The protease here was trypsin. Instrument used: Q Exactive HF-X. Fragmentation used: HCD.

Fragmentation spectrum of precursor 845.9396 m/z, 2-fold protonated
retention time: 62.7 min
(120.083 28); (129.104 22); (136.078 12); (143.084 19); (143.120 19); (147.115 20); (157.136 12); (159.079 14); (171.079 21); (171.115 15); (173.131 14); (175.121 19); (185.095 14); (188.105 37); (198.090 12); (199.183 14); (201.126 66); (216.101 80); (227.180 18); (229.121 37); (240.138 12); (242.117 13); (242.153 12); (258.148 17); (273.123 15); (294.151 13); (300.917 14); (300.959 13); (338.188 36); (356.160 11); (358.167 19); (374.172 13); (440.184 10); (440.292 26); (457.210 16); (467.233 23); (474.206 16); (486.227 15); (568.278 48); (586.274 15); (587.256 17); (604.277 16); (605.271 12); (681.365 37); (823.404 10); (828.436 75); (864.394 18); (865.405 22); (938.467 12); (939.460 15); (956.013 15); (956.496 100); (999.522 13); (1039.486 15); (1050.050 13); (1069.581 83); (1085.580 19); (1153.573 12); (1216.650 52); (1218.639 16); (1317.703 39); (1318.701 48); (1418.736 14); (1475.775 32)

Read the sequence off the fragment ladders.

Precursor: m/z 845.9396; charge: 2+; neutral mass: 1689.865 Da.

y-ion series, C-terminus onward, starting at 19.018 (water plus a proton):
y1 175.121: +156.103 = R
y2 338.188: +163.067 = Y
y3 467.233: +129.045 = E
y4 568.278: +101.045 = T
y5 681.365: +113.087 = L/I
y6 828.436: +147.071 = F
y7 956.496: +128.060 = Q
y8 1069.581: +113.085 = L/I
y9 1216.650: +147.069 = F
y10 1317.703: +101.053 = T
y12 1475.775: +158.072 = a mass that would fit A + S, or G + T
Last y ion to MH+: 215.10 = a mass that would fit N + T, or Q + S

Here is the b series, read from the N-terminus and starting from a proton (1.007):
b2 216.101: +215.094 = a mass that would fit N + T, or Q + S
b3 273.123: +57.022 = G
b4 374.172: +101.049 = T

Result: (215.094 Da)GTTFLQFLTEYR, incomplete where a mass is shown. L stands for leucine or isoleucine, which have the same mass.

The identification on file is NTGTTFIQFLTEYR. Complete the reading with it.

215.094 Da is NT, whose residues add up to 215.091.
Total: 1689.836 Da calculated, 1689.865 Da from the precursor.

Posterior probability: 99%
What each peak is:
  956.496 y7
  1069.581 y8
  216.101 b2
  828.436 y6
  1216.650 y9
  1318.701 y10+i
  568.278 y4
  1317.703 y10
  681.365 y5
  188.105 a2
  338.188 y2
  1475.775 y12
  120.083 F immonium
  467.233 y3
  175.121 y1
  604.277 b6-H2O
  457.210 b5-H2O
  273.123 b3
  159.079 internal-TG
  374.172 b4
  198.090 b2-H2O
  136.078 Y immonium
  242.153 internal-IQ
  356.160 b4-H2O